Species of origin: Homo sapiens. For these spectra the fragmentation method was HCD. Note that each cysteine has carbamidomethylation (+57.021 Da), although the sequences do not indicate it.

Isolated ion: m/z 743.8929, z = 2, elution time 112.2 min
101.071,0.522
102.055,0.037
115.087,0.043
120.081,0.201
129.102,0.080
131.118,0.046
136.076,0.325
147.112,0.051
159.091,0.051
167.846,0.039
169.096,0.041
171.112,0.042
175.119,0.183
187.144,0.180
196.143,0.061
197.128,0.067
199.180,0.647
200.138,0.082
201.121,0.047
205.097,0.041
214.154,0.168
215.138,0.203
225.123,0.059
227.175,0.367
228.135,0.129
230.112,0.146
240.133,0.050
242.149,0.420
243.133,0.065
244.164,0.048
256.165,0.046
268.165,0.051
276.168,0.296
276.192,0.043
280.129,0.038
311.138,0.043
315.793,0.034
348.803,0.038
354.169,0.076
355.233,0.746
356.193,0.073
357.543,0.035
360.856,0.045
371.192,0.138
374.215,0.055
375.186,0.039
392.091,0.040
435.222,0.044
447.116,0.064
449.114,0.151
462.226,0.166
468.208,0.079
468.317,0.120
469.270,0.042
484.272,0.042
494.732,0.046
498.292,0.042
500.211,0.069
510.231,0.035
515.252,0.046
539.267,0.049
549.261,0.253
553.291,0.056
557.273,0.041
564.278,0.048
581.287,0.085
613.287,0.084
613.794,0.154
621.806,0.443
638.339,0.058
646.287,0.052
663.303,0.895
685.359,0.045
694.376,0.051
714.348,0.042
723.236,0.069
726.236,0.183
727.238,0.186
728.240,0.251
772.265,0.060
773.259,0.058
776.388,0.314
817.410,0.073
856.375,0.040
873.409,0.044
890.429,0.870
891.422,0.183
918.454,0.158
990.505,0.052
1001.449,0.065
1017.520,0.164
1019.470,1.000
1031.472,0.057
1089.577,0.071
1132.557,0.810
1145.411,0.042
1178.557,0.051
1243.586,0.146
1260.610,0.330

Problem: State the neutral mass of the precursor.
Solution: It is 1485.771 Da, since (m/z − 1.00728) × 2 gives that value.

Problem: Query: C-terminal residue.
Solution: It is arginine (R).

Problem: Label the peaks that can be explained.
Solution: y1 +R at 175.119, y2 +T at 276.168, y4 +GE at 462.226, y5 +S at 549.261, y6 +N at 663.303, y7 +I at 776.388, y8 +N at 890.429, y9 +E at 1019.470, y10 +L at 1132.557, y11 +Q at 1260.610, b2 +LL at 227.175, b3 +Q at 355.233, b4 +L at 468.317, y8-NH3 at 873.409, y11-NH3 at 1243.586, y11-H2O++ at 621.806, b6-NH3 at 694.376, a2 at 199.180, int NI-CO at 200.138, int LQ-CO at 214.154, int LE-CO at 215.138, int LE-H2O at 225.123, int NI at 228.135, int LQ at 242.149, int LE at 243.133, int QLE at 371.192, int LQLE at 484.272, imm. Q at 101.071, imm. E at 102.055

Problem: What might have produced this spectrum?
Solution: LLQLENINSGETR
Chance of being right: 0.99

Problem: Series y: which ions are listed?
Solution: y1, y2, y4, y5, y6, y7, y8, y9, y10 and y11.

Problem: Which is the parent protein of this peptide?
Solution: Tyrosine-protein phosphatase non-receptor type 2 (PTPN2, P17706), residues 158 to 170.

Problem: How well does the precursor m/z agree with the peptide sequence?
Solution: The theoretical m/z is 743.8966, which gives an error of -5.0 ppm.

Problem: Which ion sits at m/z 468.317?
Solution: The identity of the m/z 468.317 peak is b4: the first 4 residues (LLQL), charge 1+.